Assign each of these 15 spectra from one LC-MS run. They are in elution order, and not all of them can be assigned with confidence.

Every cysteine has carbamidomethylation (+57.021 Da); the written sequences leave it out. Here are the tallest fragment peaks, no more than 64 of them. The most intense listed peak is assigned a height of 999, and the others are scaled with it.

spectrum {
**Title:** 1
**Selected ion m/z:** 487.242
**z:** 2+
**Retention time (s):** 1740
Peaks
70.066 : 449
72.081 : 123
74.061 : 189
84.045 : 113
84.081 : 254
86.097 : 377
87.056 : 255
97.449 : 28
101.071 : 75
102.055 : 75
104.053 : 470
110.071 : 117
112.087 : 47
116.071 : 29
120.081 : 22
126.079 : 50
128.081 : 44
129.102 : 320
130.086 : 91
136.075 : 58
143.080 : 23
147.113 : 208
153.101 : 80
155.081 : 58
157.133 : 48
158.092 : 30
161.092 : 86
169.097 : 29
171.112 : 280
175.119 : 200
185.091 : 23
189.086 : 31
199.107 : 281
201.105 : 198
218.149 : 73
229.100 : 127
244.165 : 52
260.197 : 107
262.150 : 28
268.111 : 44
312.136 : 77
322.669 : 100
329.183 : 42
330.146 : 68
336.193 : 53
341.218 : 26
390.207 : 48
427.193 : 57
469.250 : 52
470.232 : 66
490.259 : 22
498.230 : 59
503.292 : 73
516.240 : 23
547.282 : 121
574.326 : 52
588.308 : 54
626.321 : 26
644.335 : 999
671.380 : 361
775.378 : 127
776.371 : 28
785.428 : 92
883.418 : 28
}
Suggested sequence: TPMPGSGQAK
Assignment confidence: confident, 99%
Bond coverage: 6 of 9; Protein match: Nuclear distribution protein nudE homolog 1 (Nde1, Q9CZA6); Measured neutral mass: 972.469 Da; Stretches of unproven order: T1-P2, S6-Q8
Ions assigned:
immonium P	70.066
a1	74.061
immonium Q-17	84.045
immonium K-17	84.081
immonium Q	101.071
immonium M	104.053
y1-18	129.102
y1-17	130.086
y1	147.113
internal-PG	155.081
a2	171.112
b2	199.107
internal-PM-28	201.105
y2	218.149
internal-PM	229.100
b3-18	312.136
y7^2	322.669
y3-17	329.183
b3	330.146
internal-PGSGQ	427.193
y5	490.259
internal-PGSGQA	498.230
y6	547.282
y7-18	626.321
y7	644.335
y8	775.378

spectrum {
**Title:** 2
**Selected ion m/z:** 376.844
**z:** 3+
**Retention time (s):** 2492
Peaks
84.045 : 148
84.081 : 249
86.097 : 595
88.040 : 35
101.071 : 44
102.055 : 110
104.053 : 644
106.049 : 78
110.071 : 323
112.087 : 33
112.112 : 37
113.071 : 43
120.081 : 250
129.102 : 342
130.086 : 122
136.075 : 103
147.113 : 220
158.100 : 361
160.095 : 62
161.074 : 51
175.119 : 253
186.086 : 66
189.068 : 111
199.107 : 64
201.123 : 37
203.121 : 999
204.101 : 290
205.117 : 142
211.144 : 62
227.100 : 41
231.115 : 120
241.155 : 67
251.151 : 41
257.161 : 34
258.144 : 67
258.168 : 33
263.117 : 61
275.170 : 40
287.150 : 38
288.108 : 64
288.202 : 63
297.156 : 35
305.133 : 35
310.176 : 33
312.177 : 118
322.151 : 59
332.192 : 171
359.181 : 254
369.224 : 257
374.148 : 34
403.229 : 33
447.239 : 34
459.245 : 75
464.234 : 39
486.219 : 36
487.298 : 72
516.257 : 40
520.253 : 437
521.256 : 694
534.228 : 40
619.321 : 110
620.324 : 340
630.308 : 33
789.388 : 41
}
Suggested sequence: SM(+15.99)FAGVPTM(+15.99)R
Assignment confidence: fairly confident, 95%
Bond coverage: 4 of 9; Protein match: Surfeit locus protein 4 (Surf4, Q64310); Measured neutral mass: 1127.510 Da; Stretches of unproven order: S1-G5, P7-T8
Ions assigned:
immonium M	104.053
immonium R-17	112.087
immonium F	120.081
y1	175.119
y2	322.151
y4	520.253
y5	619.321

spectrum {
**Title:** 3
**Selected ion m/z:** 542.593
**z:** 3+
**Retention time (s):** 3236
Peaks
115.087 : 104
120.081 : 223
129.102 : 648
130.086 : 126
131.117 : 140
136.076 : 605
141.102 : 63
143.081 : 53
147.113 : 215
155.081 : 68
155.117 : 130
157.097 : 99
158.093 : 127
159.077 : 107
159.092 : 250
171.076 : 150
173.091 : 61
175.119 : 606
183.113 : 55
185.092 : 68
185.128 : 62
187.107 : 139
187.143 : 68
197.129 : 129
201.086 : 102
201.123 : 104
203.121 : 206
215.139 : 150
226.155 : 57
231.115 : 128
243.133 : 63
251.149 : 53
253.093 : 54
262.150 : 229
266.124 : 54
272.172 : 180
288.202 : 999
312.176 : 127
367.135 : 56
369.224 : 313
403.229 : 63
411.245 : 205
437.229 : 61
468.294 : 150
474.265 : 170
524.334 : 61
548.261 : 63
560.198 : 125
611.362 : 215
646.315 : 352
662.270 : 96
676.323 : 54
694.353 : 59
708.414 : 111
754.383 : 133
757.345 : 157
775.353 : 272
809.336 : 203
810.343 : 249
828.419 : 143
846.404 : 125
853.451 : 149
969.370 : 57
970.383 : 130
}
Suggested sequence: WIHQQSAEGDADIR
Assignment confidence: confident, 99%
Bond coverage: 7 of 13; Protein match: Death-associated protein kinase 1 (Dapk1, Q80YE7); Measured neutral mass: 1624.757 Da; Stretches of unproven order: W1-H3, Q4-A7, G9-D10
Ions assigned:
y1-17	158.093
immonium W	159.092
y1	175.119
y2	288.202
y3	403.229
b3	437.229
y4	474.265
b4-17	548.261
y6	646.315
b5-17	676.323
y7-18	757.345
y7	775.353

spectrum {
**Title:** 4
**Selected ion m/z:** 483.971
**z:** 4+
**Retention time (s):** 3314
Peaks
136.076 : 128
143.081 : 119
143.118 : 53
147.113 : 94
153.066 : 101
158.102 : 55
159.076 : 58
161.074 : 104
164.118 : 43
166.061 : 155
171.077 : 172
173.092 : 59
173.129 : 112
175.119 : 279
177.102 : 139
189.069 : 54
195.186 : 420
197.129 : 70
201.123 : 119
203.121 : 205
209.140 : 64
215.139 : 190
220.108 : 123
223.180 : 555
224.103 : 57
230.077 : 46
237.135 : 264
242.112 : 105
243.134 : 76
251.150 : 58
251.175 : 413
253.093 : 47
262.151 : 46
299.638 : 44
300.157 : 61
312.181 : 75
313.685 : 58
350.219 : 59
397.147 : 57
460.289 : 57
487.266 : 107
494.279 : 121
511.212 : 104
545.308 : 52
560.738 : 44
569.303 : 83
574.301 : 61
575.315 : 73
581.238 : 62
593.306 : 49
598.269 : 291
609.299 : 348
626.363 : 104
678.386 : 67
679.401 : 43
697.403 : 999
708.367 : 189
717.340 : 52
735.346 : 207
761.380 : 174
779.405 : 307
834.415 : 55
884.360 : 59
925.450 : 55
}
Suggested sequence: GMEISPMCDKHNASVEK
Assignment confidence: tentative, 60%
Other possibilities: anything else (tentative, 40%)
Measured neutral mass: 1931.855 Da
Ions assigned:
y1	147.113
a2	161.074
b2	189.069

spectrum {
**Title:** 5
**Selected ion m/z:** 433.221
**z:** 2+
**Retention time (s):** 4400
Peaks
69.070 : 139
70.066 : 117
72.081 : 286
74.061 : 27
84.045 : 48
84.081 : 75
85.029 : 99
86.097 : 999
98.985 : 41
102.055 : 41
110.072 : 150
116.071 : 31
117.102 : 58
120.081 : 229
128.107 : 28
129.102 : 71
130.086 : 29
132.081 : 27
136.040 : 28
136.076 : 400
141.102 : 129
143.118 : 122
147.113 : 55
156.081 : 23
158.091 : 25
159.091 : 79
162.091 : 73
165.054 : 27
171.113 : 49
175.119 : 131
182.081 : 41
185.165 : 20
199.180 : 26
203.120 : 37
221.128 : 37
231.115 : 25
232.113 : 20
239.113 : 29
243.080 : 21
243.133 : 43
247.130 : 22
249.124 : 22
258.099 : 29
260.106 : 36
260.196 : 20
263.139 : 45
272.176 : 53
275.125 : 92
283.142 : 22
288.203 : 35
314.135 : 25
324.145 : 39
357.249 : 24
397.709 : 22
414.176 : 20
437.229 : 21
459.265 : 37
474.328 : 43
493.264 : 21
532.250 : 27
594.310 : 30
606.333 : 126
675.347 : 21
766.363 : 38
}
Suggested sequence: QMFGNLR
Assignment confidence: tentative, 50%
Other possibilities: VCFNLGR (doubtful, 10%); anything else (tentative, 40%)
Measured neutral mass: 864.427 Da
Ions assigned under the best match:
immonium Q-17	84.045
immonium L/I	86.097
immonium F	120.081
y1-17	158.091
y1	175.119
a2	232.113
b2-17	243.080
b2	260.106
y2	288.203
y4	459.265
y5	606.333

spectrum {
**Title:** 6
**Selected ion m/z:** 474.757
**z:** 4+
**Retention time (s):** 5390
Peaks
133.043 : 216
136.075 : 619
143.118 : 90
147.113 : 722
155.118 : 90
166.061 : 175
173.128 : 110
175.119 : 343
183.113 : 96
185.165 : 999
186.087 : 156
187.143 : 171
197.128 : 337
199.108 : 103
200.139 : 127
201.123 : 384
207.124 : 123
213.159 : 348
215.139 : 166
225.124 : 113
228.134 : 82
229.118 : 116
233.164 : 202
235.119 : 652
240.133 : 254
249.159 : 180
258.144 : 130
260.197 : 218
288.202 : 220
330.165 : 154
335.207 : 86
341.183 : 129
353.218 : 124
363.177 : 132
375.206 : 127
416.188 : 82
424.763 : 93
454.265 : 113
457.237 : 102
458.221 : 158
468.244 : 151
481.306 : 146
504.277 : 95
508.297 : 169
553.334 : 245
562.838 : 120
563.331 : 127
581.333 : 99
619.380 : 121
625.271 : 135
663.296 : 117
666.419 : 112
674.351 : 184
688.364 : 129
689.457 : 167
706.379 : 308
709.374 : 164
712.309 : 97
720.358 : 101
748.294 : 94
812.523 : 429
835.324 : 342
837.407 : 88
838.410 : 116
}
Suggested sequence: VIPHQFDSCPDKLVLK
Assignment confidence: fairly confident, 90%
Bond coverage: 4 of 15; Protein match: Ecotropic viral integration site 5 like (Evi5l, H3BKQ3); Measured neutral mass: 1894.999 Da; Stretches of unproven order: V1-I2, P3-C9, P10-V14
Ions assigned:
immonium C(cam)	133.043
y1	147.113
a2	185.165
b2	213.159
y2	260.197
internal-PDK	341.183
internal-PHQ	363.177
internal-PDKL	454.265
internal-PDKLV	553.334
internal-PHQFD	625.271
internal-PDKLVL	666.419
internal-PHQFDS	712.309
y7	812.523

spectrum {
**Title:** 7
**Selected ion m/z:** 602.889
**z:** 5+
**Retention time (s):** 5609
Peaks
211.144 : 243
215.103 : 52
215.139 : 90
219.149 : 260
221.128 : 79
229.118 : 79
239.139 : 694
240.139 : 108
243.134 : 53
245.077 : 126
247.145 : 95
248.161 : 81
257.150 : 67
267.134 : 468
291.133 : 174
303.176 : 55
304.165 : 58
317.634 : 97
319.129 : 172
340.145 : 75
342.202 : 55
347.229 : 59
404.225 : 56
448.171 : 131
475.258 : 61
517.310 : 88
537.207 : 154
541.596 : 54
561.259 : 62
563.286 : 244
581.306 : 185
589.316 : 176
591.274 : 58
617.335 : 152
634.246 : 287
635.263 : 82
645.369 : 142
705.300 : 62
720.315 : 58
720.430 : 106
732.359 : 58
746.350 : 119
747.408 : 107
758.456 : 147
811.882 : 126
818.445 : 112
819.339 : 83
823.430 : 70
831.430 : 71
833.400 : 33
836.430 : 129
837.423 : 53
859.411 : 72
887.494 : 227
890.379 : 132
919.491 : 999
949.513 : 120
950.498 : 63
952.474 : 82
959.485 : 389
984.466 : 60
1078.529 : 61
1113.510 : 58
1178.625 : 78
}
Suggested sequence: VKLDHDGAILDVDEDDIEKANAPSCDR
Assignment confidence: fairly confident, 90%
Bond coverage: 8 of 26; Protein match: Unconventional myosin-XVIIIa (Myo18a, Q9JMH9); Measured neutral mass: 3009.409 Da; Stretches of unproven order: V1-A8, L10-D11, V12-K19, S24-R27
Ions assigned:
b2-17	211.144
y5^2	317.634
b9^2	475.258
y4	537.207
b11^2	589.316
y6	705.300
y7	819.339
b8	836.430
y8	890.379
b9	949.513

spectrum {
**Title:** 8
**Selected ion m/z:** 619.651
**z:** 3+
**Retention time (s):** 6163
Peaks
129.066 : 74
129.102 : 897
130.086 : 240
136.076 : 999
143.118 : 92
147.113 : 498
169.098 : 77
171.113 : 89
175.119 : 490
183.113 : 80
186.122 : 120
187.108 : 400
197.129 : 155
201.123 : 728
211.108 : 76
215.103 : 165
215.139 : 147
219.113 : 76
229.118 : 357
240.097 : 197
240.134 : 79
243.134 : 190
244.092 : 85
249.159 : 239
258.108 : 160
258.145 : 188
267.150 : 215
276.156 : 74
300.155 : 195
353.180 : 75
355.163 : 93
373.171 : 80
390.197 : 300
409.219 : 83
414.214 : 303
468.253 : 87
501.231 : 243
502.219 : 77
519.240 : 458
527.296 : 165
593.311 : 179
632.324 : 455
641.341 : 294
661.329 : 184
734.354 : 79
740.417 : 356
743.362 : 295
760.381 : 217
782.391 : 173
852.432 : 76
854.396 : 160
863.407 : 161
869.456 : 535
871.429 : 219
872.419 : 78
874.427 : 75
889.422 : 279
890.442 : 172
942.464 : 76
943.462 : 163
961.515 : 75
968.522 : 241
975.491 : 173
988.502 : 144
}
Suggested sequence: IYHLNVEVEQIENEK
Assignment confidence: confident, 99%
Bond coverage: 13 of 14; Protein match: Guanylate cyclase soluble subunit alpha-2 (Gucy1a2, F8VQK3); Measured neutral mass: 1855.931 Da; Stretches of unproven order: Y2-H3
Ions assigned:
y1-18	129.102
y1-17	130.086
immonium Y	136.076
y1	147.113
internal-VE-28	201.123
internal-VE-18	211.108
internal-IE-28	215.139
internal-VE	229.118
internal-EQ-18	240.097
internal-IE	243.134
internal-EN	244.092
a2	249.159
internal-EQ	258.108
y2-18	258.145
y2	276.156
y3-17	373.171
y3	390.197
b3	414.214
y4-18	501.231
y4-17	502.219
y4	519.240
b4	527.296
y5	632.324
b5	641.341
b6	740.417
y6-17	743.362
y6	760.381
b13-18^2	782.391
b7-17	852.432
b7	869.456
y7-18	871.429
y14^2	872.419
y7	889.422
b8	968.522
y8	988.502

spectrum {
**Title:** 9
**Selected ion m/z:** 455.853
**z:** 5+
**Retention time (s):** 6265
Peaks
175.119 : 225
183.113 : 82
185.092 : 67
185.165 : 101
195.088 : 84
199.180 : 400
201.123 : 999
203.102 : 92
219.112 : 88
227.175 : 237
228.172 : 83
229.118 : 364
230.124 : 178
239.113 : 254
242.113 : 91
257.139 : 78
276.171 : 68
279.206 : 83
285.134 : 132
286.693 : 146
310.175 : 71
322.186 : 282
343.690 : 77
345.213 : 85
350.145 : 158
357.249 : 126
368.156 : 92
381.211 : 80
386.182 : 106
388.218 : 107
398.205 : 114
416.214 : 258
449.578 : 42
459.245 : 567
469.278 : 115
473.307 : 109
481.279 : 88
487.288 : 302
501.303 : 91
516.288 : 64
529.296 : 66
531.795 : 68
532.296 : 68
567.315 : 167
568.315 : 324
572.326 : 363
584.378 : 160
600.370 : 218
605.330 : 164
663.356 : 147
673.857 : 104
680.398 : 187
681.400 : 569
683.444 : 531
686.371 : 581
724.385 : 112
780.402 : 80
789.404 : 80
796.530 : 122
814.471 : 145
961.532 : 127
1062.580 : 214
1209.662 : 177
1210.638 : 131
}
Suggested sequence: VKTTGIVETHFTFKNLHFR
Assignment confidence: confident, 99%
Bond coverage: 14 of 18; Protein match: Guanine nucleotide-binding protein G(o) subunit alpha (Gnao1, P18872); Measured neutral mass: 2274.229 Da; Stretches of unproven order: V1-K2, T3-G5, V7-E8
Ions assigned:
y1	175.119
b2	228.172
y3^2	230.124
y2	322.186
y5^2	343.690
internal-ETH-18	350.145
internal-ETH	368.156
internal-THF	386.182
internal-KTTG	388.218
y10^3	449.578
y3	459.245
b5-18	469.278
y7^2	481.279
b5	487.288
y8^2	531.795
y8^2 13C	532.296
y4	572.326
b6	600.370
y9^2	605.330
y10^2	673.857
y5	686.371
y11^2	724.385
y12-17^2	780.402
y6	814.471
y7	961.532
y8	1062.580
y9	1209.662

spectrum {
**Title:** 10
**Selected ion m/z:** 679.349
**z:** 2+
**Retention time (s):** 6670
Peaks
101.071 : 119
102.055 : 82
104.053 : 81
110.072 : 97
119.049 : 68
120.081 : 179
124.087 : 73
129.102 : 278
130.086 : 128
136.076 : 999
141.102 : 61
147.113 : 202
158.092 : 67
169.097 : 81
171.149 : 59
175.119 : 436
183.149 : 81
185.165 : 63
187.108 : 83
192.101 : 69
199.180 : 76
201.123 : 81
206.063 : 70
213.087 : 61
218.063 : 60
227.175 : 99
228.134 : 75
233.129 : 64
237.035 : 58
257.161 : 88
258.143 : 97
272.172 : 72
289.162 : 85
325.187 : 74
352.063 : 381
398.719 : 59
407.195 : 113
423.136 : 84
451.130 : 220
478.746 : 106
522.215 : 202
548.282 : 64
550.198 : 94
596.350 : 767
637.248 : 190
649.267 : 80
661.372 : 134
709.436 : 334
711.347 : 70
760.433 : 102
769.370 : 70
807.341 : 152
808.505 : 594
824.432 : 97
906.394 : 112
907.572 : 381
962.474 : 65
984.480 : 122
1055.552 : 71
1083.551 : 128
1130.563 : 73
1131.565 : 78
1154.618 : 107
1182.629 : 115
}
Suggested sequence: INPASMFDVHVK
Assignment confidence: fairly confident, 90%
Bond coverage: 4 of 11; Protein match: Glycogen phosphorylase, brain form (Pygb, Q8CI94); Measured neutral mass: 1356.683 Da; Stretches of unproven order: I1-N2, S5-V11
Ions assigned:
immonium M	104.053
immonium H	110.072
immonium F	120.081
y1-18	129.102
y1-17	130.086
y1	147.113
b2	228.134
b3	325.187
y8	962.474
y10	1130.563
y10 13C	1131.565

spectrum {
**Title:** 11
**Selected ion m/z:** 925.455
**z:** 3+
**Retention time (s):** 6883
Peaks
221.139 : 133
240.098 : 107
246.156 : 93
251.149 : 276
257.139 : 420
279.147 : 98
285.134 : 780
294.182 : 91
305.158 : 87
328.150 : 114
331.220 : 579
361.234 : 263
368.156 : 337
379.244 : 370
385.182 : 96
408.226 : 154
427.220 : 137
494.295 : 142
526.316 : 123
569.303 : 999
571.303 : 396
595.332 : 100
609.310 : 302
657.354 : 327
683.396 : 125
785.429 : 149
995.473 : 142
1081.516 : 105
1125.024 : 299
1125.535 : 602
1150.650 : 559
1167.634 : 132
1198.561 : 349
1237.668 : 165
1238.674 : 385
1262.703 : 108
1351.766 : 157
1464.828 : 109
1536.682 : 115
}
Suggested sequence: KIHFSTAPIQVFSTYSNEDYDRR
Assignment confidence: fairly confident, 90%
Bond coverage: 6 of 22; Protein match: Neurabin-2 (Ppp1r9b, Q6R891); Measured neutral mass: 2773.343 Da; Stretches of unproven order: K1-H3, T6-A7, P8-D19, Y20-D21
Ions assigned:
y4^2	305.158
y2	331.220
b3-18	361.234
b3	379.244
b4	526.316
b5-18	595.332
y4	609.310
b7	785.429
y16^2	995.473
y18^2	1081.516
y19^2	1125.024
y19^2 13C	1125.535
y20^2	1198.561

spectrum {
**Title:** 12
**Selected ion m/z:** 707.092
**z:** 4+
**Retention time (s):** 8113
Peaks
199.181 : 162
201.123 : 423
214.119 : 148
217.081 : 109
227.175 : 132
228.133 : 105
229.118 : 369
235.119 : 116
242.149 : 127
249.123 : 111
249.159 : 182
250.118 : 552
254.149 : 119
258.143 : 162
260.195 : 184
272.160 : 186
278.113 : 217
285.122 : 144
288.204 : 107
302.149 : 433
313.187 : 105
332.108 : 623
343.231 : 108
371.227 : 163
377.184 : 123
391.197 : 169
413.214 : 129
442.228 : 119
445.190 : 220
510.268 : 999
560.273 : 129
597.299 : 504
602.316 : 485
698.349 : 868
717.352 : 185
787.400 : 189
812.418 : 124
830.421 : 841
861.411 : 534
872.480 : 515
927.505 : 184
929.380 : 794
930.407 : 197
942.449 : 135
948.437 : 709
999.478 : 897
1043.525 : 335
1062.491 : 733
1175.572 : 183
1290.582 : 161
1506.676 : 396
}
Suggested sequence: VEKDSTGLVNYLTDDLNSYTSPHEK
Assignment confidence: confident, 99%
Bond coverage: 14 of 24; Protein match: Ankyrin-2 (Ank2, Q8C8R3); Measured neutral mass: 2824.339 Da; Stretches of unproven order: V1-E2, K3-G7, V9-N10, Y11-L12, T13-D14, H23-K25
Ions assigned:
a2	201.123
internal-VN	214.119
internal-TD	217.081
internal-LN	228.133
b2	229.118
internal-PH	235.119
internal-NY-28	250.118
internal-TGL-18	254.149
y2-18	258.143
internal-TGL	272.160
internal-NY	278.113
internal-TDD	332.108
internal-TGLV	371.227
internal-VNY	377.184
internal-NYL	391.197
y3	413.214
internal-LTDD	445.190
y4	510.268
y5	597.299
y6	698.349
b7	717.352
b8-18	812.418
b8	830.421
y7	861.411
precursor^3	942.449
y8	948.437
b10	1043.525
y9	1062.491
y10	1175.572
y11	1290.582
y13	1506.676

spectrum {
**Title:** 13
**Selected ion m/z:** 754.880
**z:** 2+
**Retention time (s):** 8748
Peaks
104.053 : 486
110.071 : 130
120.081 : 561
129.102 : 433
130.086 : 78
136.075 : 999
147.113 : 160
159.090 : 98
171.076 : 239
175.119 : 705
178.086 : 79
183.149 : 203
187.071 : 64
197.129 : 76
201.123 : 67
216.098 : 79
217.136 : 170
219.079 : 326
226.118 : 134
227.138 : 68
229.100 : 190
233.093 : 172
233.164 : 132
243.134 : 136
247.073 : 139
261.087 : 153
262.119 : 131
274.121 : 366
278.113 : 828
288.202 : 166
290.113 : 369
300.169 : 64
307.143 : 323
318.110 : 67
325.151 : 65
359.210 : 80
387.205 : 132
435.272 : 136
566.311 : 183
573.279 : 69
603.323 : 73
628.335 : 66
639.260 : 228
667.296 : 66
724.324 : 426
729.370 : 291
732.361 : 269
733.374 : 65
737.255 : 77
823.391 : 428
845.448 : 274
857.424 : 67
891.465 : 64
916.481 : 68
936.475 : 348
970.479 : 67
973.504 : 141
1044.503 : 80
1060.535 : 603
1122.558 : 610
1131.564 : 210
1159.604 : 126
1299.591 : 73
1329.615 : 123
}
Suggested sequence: AAMIWIVGEYAER
Assignment confidence: confident, 99%
Bond coverage: 7 of 12; Measured neutral mass: 1507.745 Da; Stretches of unproven order: A1-M3, E9-E12
Ions assigned:
immonium M	104.053
immonium Y	136.075
immonium W	159.090
y1	175.119
b3	274.121
a4	359.210
b4	387.205
b5	573.279
y5	667.296
y6	724.324
y7	823.391
y8	936.475
y9	1122.558

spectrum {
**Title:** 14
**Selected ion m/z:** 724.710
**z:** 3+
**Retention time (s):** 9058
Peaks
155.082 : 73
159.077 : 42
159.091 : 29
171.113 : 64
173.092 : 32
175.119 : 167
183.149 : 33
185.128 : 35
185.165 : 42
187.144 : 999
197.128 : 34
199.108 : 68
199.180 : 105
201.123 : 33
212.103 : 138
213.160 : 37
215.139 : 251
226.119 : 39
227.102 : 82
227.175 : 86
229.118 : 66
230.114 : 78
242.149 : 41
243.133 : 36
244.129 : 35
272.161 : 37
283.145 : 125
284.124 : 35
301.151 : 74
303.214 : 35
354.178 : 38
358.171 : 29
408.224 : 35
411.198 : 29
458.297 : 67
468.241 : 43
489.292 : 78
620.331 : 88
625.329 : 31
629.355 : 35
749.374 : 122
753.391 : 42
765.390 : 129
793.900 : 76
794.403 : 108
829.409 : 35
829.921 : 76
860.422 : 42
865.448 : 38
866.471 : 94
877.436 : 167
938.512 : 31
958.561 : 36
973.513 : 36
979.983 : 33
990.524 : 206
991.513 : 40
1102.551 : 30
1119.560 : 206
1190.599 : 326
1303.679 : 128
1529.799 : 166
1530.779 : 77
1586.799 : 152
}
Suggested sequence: TLGTAAAGPELAELQEMWKR
Assignment confidence: confident, 99%
Bond coverage: 14 of 19; Protein match: Spectrin beta chain (Sptbn2, Q68FG2); Measured neutral mass: 2171.108 Da; Stretches of unproven order: T1-L2, T4-A7, P9-E10
Ions assigned:
internal-GP	155.082
internal-GT	159.077
immonium W	159.091
internal-LG	171.113
internal-TA	173.092
y1	175.119
internal-LA	185.128
a2	187.144
b2-18	197.128
internal-PE-28	199.108
internal-GTA-18	212.103
b2	215.139
internal-AGP	226.119
internal-PE	227.102
internal-GTA	230.114
internal-LQ	242.149
internal-EL	243.133
internal-TAA	244.129
b3	272.161
internal-GPE	284.124
internal-GTAA	301.151
y2	303.214
y3	489.292
y4	620.331
b8-18	625.329
y5	749.374
y12^2	765.390
y13^2	793.900
y13^2 13C	794.403
y6	877.436
y7	990.524
y8	1119.560
y9	1190.599
y10	1303.679
y13	1586.799

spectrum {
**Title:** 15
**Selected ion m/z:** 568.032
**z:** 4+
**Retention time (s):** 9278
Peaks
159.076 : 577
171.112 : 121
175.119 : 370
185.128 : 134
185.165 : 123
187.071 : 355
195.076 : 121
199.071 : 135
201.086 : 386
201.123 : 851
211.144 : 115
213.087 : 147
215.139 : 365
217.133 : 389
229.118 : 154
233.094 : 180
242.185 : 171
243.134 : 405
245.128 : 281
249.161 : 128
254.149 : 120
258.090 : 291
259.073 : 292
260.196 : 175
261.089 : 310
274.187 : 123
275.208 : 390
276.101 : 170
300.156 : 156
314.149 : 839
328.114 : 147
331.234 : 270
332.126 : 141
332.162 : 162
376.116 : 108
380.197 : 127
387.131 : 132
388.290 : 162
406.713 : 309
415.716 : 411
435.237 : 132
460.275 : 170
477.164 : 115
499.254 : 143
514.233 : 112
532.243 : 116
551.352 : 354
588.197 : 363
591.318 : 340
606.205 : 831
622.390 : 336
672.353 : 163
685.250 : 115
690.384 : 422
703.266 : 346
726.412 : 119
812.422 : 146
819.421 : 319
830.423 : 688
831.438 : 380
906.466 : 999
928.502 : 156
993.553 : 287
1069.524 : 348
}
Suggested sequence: HGNIHLSAPCIYSEVMEALK
Assignment confidence: confident, 99%
Bond coverage: 11 of 19; Protein match: Protein-L-isoaspartate O-methyltransferase domain-containing protein 1 (Pcmtd1, P59913); Measured neutral mass: 2268.099 Da; Stretches of unproven order: H1-L6, P9-I11, L19-K20
Ions assigned:
y2-18	242.185
y2	260.196
y3	331.234
internal-MEA	332.126
b7^2	380.197
b8-18^2	406.713
b8^2	415.716
y4	460.275
y5	591.318
b6	672.353
y6	690.384
b8-18	812.422
y7	819.421
b8	830.423
y8	906.466
y9	1069.524

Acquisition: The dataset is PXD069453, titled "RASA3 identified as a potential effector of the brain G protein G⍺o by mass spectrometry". The biological material was derived from Mus musculus. Conditions of this sample: material: whole brain lysate immunoprecipitate; treatment: anti-Gαo IP, GDP; dose: 100 µM nucleotide; extract: gel plug in-gel tryptic digest. The sample was digested using trypsin. Instrument: Q Exactive Plus.